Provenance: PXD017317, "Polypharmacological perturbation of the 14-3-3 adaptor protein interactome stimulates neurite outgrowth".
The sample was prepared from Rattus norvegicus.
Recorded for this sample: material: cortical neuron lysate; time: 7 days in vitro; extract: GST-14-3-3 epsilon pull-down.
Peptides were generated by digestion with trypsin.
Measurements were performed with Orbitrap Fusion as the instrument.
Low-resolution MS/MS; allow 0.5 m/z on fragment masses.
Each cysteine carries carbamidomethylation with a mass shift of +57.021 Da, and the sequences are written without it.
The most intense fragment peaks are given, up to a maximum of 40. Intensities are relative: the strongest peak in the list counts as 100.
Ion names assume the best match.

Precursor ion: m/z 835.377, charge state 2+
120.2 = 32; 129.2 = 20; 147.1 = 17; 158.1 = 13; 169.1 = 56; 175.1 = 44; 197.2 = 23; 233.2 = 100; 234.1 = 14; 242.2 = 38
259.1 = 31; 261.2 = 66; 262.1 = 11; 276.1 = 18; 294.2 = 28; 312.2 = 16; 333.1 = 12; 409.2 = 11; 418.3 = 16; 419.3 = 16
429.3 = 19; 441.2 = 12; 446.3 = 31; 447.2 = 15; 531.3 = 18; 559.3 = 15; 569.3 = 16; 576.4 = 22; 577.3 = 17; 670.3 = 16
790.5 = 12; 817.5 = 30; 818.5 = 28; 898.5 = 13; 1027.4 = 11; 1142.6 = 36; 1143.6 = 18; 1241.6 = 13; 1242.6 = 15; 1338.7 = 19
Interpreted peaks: y1+ +K = 147.1, y2+ +F = 294.2, y3+ +D = 409.2, y4+ +C = 569.3, y5+ +T = 670.3, y7+ +NN = 898.5, y8+ +E = 1027.4, y9+ +D = 1142.6, y10+ +V = 1241.6, y11+ +P = 1338.7, b2+ +FL = 261.2, b4+ +AP = 429.3, y1-H2O+ = 129.2, a2+ = 233.2, y9+ M+1 = 1143.6
Possible sequences: {"FLAPVDENNTCDFK": "99%"}
Calculated mass: 1668.7454 Da
Matched intensity: 42%
Bonds covered: 11 of 13
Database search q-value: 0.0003
Protein's organism: Rattus norvegicus